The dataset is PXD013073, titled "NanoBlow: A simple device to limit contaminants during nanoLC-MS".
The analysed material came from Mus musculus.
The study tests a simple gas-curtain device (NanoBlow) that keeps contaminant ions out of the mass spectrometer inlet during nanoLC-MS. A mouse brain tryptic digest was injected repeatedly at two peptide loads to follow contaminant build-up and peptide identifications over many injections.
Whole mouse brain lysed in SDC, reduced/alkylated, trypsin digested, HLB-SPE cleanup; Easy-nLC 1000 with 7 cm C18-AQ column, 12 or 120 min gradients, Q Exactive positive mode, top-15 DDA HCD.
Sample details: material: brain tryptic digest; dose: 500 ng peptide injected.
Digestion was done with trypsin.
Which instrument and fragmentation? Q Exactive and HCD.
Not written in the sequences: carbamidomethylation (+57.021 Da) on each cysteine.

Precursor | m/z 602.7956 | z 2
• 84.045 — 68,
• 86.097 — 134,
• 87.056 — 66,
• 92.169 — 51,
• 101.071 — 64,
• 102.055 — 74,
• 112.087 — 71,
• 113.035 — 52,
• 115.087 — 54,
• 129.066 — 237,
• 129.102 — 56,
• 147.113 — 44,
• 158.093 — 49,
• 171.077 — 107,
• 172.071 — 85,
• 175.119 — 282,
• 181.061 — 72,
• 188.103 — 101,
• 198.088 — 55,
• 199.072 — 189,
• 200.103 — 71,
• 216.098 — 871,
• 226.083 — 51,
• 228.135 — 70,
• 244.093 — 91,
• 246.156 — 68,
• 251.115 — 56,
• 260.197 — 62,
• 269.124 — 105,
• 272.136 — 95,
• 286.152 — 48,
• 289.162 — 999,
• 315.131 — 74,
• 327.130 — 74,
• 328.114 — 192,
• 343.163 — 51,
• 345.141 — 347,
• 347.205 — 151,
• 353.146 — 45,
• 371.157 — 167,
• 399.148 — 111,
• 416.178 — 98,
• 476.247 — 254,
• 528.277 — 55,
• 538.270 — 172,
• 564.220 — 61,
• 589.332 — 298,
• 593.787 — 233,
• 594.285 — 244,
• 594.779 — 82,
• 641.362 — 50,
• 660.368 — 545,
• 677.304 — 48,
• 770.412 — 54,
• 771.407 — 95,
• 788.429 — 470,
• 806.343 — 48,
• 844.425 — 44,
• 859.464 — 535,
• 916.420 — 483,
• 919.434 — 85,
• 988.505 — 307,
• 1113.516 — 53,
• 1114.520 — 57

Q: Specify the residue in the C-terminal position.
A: Arginine [R].

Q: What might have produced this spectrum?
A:
1. ERLELCDNR: 90%

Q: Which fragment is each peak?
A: imm E-H2O 84.05 | imm L/I 86.10 | imm N 87.06 | a1 102.06 | imm R-NH3 112.09 | y1-NH3 158.09 | y1 175.12 | b2-NH3 269.12 | y2-NH3 272.14 | b2 286.15 | y2 289.16 | b4 528.28 | y8 2+ 538.27 | y4 564.22 | precursor-H2O 2+ 593.79 | precursor-H2O 2+ iso1 594.29 | b5 641.36 | y5 677.30 | y6 806.34 | b7 916.42 | y7 919.43

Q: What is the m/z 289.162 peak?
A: At m/z 289.162 the ion is y2, which denotes the last 2 residues (NR), charge 1+.

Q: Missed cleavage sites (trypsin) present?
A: 1 found, after R2.